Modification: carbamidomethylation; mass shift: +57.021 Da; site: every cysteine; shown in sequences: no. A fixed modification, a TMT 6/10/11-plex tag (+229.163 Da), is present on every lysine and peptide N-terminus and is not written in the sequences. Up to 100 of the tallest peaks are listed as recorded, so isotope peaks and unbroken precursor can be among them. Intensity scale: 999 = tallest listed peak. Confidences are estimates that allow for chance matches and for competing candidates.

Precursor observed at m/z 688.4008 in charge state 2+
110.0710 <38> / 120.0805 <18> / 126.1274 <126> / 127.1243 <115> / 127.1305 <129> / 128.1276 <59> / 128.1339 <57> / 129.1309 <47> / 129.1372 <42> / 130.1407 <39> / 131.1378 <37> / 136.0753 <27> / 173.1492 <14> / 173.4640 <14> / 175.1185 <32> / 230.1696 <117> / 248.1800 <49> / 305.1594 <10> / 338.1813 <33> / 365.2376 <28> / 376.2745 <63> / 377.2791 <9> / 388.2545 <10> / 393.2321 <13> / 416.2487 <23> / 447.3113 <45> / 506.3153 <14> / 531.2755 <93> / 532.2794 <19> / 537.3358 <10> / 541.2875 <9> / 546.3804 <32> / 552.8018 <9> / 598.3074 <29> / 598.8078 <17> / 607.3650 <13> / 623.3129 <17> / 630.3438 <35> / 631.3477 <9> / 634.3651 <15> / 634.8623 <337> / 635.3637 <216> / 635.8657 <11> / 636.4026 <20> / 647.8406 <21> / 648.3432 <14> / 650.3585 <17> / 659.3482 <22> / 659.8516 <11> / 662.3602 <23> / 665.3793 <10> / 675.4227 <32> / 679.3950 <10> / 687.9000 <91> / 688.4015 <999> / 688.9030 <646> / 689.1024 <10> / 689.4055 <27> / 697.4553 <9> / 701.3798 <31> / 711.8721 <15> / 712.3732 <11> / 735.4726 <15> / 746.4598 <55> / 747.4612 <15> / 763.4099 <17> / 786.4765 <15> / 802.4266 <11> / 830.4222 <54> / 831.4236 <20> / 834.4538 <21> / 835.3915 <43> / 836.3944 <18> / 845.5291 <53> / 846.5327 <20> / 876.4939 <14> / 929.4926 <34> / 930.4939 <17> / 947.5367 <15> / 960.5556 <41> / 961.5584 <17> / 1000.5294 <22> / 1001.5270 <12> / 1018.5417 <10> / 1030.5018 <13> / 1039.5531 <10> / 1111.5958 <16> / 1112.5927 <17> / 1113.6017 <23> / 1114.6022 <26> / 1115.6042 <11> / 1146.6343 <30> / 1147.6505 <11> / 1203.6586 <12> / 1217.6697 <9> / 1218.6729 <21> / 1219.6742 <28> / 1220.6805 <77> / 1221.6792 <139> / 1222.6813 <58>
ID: WDVAEVAK
Match confidence: 99%
Lower-ranked matches: none
Modifications: only the fixed ones
Chemical formula: C58[13C]8H104N12[15N]2O17
Calculated monoisotopic mass: 1374.7913 Da
Matched intensity: 63%
Backbone bonds with an ion: 7 of 7
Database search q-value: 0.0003
From protein: Formate dehydrogenase (FDH, G0SGU4)
Location: 151-158
Measured neutral mass: 1374.787 Da
Order not shown by the fragments: none
Ion assignments:
reporter ion: 126.1274
reporter ion: 127.1243
reporter ion: 127.1305
reporter ion: 128.1276
reporter ion: 128.1339
reporter ion: 129.1309
reporter ion: 129.1372
reporter ion: 130.1407
reporter ion: 131.1378
tag ion: 230.1696
y1: 376.2745
y1 M+1: 377.2791
a1: 388.2545
b1: 416.2487
y2: 447.3113
b2: 531.2755
b2 M+1: 532.2794
y3: 546.3804
b3: 630.3438
b3 M+1: 631.3477
y4: 675.4227
precursor-H2O 2+: 679.3950
precursor 2+: 688.4015
precursor 2+ M+1: 688.9030
precursor 2+ M+2: 689.4055
b4: 701.3798
y5: 746.4598
y5 M+1: 747.4612
a5: 802.4266
b5: 830.4222
b5 M+1: 831.4236
y6: 845.5291
y6 M+1: 846.5327
b6: 929.4926
b6 M+1: 930.4939
y7: 960.5556
y7 M+1: 961.5584
b7: 1000.5294
b7 M+1: 1001.5270

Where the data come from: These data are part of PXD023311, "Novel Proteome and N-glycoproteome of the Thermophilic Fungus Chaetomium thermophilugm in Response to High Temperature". Material from Thermochaetoides thermophila was analysed. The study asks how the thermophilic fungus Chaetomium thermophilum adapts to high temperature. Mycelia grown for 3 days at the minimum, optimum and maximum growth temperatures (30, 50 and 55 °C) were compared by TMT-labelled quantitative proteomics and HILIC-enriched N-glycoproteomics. Enzymatic digestion was performed using trypsin. Acquired on Q Exactive Plus with HCD.